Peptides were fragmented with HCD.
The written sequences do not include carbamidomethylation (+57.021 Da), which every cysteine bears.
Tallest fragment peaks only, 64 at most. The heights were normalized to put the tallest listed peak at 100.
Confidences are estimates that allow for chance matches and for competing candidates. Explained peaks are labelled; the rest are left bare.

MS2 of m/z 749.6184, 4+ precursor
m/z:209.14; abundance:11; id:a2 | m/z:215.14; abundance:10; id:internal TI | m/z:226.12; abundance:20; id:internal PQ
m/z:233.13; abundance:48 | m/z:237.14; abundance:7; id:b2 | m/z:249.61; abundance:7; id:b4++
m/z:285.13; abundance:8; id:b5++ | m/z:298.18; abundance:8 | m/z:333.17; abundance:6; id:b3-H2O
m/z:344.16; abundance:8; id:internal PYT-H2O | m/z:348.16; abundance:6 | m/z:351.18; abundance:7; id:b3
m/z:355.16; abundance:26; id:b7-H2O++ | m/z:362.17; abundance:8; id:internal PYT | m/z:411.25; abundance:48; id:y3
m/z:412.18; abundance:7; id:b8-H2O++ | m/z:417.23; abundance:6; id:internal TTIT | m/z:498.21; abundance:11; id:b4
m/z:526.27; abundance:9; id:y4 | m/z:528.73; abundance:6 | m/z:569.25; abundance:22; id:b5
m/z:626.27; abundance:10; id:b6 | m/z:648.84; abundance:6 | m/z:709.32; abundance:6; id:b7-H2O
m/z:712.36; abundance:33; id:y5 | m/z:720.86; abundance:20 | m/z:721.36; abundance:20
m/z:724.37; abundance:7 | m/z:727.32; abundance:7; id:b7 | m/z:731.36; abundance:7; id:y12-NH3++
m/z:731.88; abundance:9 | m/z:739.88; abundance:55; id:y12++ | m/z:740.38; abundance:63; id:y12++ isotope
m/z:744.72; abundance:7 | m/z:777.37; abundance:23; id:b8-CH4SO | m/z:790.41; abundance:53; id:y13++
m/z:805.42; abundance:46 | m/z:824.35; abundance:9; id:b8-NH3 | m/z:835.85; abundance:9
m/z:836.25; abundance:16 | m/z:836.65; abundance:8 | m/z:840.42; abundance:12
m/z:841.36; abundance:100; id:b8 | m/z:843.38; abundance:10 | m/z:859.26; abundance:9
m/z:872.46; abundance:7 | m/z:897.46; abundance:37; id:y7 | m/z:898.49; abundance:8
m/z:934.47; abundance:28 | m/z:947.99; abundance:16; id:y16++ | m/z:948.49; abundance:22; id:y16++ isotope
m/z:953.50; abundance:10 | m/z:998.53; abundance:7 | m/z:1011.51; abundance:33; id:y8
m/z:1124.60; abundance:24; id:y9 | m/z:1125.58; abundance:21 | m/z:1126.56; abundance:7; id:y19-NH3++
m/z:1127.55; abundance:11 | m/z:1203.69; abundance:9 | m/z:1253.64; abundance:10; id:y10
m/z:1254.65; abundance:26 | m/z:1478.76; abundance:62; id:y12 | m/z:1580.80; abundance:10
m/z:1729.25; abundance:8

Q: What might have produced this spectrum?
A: HVNM(+15.99)AGTNPYTTITPQEINGKWDHVR
Posterior probability: 99%
Other possibilities: none

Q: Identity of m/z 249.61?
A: What appears at m/z 249.61 is b4++, namely the first 4 residues (HVNM), charge 2+.

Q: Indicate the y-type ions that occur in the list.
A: y3, y4, y5, y7, y8, y9, y10, y12, y13 and y16.